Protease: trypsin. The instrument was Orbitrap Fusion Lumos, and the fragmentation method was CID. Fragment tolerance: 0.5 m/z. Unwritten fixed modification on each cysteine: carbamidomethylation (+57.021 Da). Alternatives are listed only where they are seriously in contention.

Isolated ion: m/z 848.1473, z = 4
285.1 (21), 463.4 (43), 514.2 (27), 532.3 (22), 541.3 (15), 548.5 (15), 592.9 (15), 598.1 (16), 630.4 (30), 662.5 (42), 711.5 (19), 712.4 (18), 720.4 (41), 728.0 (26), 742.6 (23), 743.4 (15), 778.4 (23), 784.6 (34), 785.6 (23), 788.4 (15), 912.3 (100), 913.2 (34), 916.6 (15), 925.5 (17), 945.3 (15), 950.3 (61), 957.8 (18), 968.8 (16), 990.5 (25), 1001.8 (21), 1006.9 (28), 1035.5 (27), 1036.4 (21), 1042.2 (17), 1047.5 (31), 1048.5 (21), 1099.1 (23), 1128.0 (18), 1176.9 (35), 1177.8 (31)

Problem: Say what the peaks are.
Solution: 285.1 b2, 463.4 b7²⁺, 514.2 y4-H2O, 532.3 y4, 548.5 b9²⁺, 592.9 y10²⁺, 598.1 b10²⁺, 662.5 b11²⁺, 728.0 b12²⁺, 742.6 y13²⁺, 778.4 y6, 784.6 b13²⁺, 788.4 b6, 912.3 y16²⁺, 925.5 b7, 968.8 y17²⁺, 990.5 y8, 1001.8 b17-H2O²⁺, 1047.5 y9, 1048.5 y9+i, 1176.9 y21²⁺

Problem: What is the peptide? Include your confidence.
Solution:
- HFTLCEHLGVEMLPIELGEHGPDMDEVER, near certain

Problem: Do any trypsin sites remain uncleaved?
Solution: None were missed.

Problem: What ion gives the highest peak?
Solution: mz=912.3; ion=y16²⁺; description=the last 16 residues (PIELGEHGPDMDEVER), charge 2+

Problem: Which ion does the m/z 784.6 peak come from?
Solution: The ion at m/z 784.6 is b13²⁺, corresponding to the first 13 residues (HFTLCEHLGVEML), charge 2+.

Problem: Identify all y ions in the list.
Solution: y4, y6, y8, y9, y10, y13, y16, y17 and y21.